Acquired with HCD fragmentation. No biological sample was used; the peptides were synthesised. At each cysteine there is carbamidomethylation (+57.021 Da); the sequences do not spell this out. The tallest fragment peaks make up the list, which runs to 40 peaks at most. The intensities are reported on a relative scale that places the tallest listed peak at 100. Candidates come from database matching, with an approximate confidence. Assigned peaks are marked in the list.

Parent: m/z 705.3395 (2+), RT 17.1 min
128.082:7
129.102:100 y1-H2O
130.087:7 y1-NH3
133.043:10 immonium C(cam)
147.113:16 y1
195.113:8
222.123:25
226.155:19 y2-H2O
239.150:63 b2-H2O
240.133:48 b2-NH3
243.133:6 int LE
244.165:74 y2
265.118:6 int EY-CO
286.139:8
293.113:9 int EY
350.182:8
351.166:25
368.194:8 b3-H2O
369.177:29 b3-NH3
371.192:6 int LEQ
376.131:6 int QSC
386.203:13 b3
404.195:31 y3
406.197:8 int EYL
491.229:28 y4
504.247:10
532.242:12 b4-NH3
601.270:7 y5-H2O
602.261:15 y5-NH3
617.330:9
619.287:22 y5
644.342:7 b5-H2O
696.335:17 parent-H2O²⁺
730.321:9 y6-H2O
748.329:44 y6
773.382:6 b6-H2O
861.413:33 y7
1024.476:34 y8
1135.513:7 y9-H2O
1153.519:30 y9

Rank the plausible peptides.
1. QKEYLEQSCPK	0.99